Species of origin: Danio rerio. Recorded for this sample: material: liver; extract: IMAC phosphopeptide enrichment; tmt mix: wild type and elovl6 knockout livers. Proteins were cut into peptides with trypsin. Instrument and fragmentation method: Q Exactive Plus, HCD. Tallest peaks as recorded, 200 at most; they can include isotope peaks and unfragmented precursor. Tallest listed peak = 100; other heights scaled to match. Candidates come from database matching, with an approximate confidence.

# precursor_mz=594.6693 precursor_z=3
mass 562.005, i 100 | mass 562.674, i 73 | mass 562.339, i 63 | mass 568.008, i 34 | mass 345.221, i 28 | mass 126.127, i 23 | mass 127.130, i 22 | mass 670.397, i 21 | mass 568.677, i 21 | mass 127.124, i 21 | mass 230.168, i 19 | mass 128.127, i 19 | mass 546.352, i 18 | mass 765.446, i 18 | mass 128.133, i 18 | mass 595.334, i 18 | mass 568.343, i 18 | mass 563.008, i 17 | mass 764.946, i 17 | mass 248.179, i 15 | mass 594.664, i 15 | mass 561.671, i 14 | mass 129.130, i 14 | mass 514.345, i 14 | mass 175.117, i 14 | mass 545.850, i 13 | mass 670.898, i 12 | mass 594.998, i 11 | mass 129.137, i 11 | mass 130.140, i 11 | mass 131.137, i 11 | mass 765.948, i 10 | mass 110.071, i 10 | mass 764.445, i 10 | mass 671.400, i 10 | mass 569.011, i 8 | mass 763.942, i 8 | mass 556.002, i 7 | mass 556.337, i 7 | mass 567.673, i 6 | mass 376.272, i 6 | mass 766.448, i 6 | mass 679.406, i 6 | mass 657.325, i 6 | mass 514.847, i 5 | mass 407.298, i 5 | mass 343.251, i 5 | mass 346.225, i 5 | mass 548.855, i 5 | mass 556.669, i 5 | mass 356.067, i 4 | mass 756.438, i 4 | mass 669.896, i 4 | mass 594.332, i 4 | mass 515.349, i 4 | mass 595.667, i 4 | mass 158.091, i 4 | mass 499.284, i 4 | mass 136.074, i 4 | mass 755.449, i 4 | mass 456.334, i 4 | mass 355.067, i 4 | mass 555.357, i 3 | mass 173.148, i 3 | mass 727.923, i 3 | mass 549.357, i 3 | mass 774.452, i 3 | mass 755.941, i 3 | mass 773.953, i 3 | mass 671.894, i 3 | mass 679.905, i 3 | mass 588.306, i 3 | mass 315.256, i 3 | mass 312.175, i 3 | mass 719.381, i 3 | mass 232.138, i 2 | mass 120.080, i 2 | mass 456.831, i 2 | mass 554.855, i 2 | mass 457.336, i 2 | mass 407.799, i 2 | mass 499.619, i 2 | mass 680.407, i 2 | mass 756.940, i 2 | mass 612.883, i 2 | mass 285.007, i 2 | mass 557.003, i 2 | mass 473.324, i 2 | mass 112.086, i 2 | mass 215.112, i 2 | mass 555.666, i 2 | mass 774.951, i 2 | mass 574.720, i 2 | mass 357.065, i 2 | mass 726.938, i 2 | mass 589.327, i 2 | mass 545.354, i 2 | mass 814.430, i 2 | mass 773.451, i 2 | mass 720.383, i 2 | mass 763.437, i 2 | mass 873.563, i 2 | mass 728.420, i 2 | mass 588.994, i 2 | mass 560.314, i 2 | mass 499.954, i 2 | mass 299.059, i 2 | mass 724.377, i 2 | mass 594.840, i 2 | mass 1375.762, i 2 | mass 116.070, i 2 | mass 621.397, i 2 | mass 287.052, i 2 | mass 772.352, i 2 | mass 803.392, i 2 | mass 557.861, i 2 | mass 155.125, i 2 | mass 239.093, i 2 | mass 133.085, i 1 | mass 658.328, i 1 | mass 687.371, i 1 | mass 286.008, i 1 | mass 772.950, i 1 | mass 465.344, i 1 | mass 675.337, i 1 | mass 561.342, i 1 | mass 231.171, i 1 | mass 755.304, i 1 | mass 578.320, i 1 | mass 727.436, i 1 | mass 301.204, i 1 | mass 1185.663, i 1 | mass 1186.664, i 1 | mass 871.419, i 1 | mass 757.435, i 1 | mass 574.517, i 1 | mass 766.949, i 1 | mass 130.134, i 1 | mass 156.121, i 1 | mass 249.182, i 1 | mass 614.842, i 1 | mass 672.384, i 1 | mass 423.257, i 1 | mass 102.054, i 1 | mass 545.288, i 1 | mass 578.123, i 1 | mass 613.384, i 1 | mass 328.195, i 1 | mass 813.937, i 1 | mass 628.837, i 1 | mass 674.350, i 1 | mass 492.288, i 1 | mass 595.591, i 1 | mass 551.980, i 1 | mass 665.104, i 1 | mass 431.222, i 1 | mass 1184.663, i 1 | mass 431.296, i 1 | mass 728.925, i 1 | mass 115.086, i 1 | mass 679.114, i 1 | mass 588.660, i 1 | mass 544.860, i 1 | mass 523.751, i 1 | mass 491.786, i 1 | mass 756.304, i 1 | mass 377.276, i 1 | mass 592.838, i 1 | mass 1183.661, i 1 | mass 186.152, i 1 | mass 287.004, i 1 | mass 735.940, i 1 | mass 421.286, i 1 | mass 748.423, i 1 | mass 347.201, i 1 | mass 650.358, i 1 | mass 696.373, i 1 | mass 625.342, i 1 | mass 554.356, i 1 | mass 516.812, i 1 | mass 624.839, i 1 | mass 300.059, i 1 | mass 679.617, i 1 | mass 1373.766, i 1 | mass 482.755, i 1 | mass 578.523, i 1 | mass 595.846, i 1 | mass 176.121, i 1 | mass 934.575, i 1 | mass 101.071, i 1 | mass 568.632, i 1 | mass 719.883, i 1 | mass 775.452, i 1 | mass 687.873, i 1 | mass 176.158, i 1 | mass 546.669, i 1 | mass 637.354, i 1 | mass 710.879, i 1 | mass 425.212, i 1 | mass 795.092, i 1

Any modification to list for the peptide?
Yes. Mods: a TMT 6/10/11-plex tag on the N-terminus, a TMT 6/10/11-plex tag on K3 and phosphorylation on S6.

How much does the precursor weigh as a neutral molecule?
Mass (neutral) 1780.986 Da, computed as (m/z − 1.00728) × 3.

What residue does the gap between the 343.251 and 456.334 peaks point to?
The interval measures 113.083 and matches leucine or isoleucine (L/I), residue mass 113.084.

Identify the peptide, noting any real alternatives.
(+229.16)-LIK(+229.16)VDS(+79.97)QDLGR
Match confidence: firm, 99%

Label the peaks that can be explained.
101.071	immonium Q
112.086	immonium R-NH3
126.127	reporter
127.124	reporter
127.130	reporter
128.127	reporter
128.133	reporter
129.130	reporter
129.137	reporter
130.134	reporter
130.140	reporter
131.137	reporter
158.091	y1-NH3
175.117	y1
176.121	y1 iso1
215.112	y2-NH3
230.168	cleaved tag
231.171	cleaved tag iso1
232.138	y2
315.256	a1
328.195	y3-NH3
343.251	b1
345.221	y3
346.225	y3 iso1
407.298	b3(2+)
407.799	b3(2+) iso1
456.334	b2
457.336	b2 iso1
514.345	b5(2+)
514.847	b5(2+) iso1
515.349	b5(2+) iso2
548.855	b6-H3PO4(2+)
549.357	b6-H3PO4(2+) iso1
562.005	prec-H3PO4(3+)
562.339	prec-H3PO4(3+) iso1
562.674	prec-H3PO4(3+) iso2
563.008	prec-H3PO4(3+) iso3
588.306	y5
588.660	prec-H2O(3+)
588.994	prec-NH3(3+)
589.327	prec-NH3(3+) iso1
594.664	prec(3+)
594.998	prec(3+) iso1
595.334	prec(3+) iso2
595.667	prec(3+) iso3
612.883	b7-H3PO4(2+)
613.384	b7-H3PO4(2+) iso1
614.842	y9-H3PO4(2+)
657.325	y6-H3PO4
658.328	y6-H3PO4 iso1
670.397	b8-H3PO4(2+)
670.898	b8-H3PO4(2+) iso1
671.400	b8-H3PO4(2+) iso2
719.381	b8(2+)
719.883	b8(2+) iso1
726.938	b9-H3PO4(2+)
727.436	b9-H3PO4(2+) iso1
755.304	y6
755.449	b10-H3PO4(2+)
756.304	y6 iso1
772.352	y7-H3PO4
871.419	y8-H3PO4

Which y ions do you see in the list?
y1, y2, y3, y5 and y6.

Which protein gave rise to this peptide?
Src homology 2 domain containing transforming protein D, b isoform X1 (shdb, A0AC58IEV2), residues 87 to 97.